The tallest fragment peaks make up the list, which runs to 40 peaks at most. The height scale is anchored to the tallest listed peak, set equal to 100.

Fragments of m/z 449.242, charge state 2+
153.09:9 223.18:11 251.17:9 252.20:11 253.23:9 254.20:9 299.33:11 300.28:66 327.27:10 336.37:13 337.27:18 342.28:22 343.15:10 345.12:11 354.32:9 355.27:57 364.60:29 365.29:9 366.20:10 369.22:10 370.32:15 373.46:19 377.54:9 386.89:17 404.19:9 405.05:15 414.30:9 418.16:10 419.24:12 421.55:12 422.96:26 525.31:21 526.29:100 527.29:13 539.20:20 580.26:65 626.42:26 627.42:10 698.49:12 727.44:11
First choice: QAATPEFK[+6.0201] (99%)
Modifications: a heavy SILAC label on K8
Molecular formula: C34[13C]6H62N10O13
Backbone bonds with an ion: 4 of 7
Order not shown by the fragments: Q1-A2, A3-T4, P5-E6
Fragment assignments: 526.29 is y4 | 300.28 is y2 | 580.26 is b6-H2O | 355.27 is b4-NH3 | 527.29 is y4 13C | 698.49 is y6 | 727.44 is b7-H2O | 354.32 is b4-H2O | 153.09 is y1 | 254.20 is b3-NH3

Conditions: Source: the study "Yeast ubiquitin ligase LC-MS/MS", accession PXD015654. The sample was sourced from Saccharomyces cerevisiae. Experimental condition: material: cells; medium: synthetic complete medium (SILAC light/heavy); time: early logarithmic phase. The peptides come from proteins digested with trypsin. Recorded with CID fragmentation (instrument: LTQ Orbitrap Velos). Fragment masses are of low resolution, good to about 0.5 m/z.